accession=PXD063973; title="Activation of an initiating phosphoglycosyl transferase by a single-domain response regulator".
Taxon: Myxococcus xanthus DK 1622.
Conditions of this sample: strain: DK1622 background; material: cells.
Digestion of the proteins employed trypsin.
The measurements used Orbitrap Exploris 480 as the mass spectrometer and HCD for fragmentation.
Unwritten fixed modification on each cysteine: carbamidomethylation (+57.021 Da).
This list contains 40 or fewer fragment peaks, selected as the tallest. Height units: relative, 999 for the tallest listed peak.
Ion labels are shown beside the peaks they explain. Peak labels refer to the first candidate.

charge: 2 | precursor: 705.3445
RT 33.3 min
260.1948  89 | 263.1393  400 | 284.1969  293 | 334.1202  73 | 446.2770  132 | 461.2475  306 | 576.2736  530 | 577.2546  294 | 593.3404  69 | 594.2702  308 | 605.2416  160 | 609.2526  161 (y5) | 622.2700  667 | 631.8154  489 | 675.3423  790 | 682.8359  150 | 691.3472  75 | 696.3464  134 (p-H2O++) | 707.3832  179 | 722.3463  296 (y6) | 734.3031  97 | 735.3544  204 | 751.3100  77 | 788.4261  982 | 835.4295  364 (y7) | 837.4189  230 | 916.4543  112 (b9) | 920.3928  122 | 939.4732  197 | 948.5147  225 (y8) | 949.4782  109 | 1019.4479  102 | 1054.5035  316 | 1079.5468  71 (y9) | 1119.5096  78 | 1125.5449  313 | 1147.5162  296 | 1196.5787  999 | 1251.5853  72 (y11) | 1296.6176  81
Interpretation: ASN[Deamidated]GMLLIDDFGR - fair